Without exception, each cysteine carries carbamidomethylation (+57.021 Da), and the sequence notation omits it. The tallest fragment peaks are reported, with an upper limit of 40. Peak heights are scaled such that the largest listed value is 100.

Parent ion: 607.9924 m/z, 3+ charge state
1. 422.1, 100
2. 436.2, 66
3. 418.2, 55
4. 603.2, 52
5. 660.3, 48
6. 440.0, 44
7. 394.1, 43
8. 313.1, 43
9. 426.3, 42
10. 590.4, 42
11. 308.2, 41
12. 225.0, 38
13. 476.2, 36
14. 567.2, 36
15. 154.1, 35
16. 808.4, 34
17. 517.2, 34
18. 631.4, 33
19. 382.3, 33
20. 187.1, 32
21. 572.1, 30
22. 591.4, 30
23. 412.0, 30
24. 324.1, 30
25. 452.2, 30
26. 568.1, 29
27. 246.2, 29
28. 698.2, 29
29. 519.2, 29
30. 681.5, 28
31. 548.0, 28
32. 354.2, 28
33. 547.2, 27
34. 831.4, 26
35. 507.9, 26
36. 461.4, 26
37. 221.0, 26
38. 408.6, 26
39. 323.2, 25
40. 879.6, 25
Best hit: IFELGAIAEAFIEGDVK (prob. 0.90)
Modified residues: none; Formula: C85H132N18O26; Mass error: -0.4 ppm; Explained intensity: 18%; Cleavages seen: 7 of 16; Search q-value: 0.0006; Protein's organism: Trichodesmium erythraeum; Neutral mass: 1820.955 Da; Residues whose order the peaks leave open: I1-A6, I7-A8, A10-F11, G14-D15, V16-K17
Annotation: {"y2": 246.2, "b8 2+": 408.6, "y4": 418.2, "y8 2+": 440.0, "y5": 547.2, "b6": 631.4, "y6": 660.3}

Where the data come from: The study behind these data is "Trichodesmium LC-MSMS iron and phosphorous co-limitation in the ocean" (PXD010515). Derived from Trichodesmium erythraeum IMS101. Sample conditions: strain: IMS101. The digest was prepared with trypsin. Acquisition instrument: Orbitrap Fusion. Expect fragment mass errors of up to 0.5 m/z.